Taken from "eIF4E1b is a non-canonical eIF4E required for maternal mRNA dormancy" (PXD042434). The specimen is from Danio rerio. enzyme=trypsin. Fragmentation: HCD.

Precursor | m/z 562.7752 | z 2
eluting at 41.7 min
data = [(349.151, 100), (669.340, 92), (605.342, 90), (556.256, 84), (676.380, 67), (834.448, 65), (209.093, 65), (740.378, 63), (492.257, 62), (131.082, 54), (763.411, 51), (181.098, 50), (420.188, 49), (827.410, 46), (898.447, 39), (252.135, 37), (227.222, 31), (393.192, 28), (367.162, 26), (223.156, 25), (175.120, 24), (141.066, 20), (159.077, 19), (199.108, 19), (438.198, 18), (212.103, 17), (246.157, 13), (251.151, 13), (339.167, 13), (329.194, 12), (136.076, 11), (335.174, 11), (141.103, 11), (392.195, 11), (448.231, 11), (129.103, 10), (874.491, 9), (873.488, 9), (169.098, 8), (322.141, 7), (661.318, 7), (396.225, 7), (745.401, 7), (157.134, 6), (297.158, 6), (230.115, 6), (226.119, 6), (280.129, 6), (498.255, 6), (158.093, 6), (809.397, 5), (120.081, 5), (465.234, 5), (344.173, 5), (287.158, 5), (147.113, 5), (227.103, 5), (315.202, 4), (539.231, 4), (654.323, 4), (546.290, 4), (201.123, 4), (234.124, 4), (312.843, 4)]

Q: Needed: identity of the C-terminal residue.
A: Arginine (R)

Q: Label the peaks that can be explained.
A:
mz,ion
175.120,y1
246.157,y2
393.192,y3
556.256,y4
669.340,y5
335.174,y5^2+
740.378,y6
827.410,y7
898.447,y8
498.255,y9^2+
227.103,b2
158.093,y1-NH3
329.194,y3-CH4SO
492.257,y4-CH4SO
539.231,y4-NH3
605.342,y5-CH4SO
676.380,y6-CH4SO
763.411,y7-CH4SO
809.397,y7-H2O
834.448,y8-CH4SO
209.093,b2-H2O
280.129,b3-H2O
367.162,b4-H2O
438.198,b5-H2O
199.108,a2
212.103,int. ASA-H2O
230.115,int. ASA
136.076,imm(Y)

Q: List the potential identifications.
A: EPASALYM[+15.9949]AR [99%]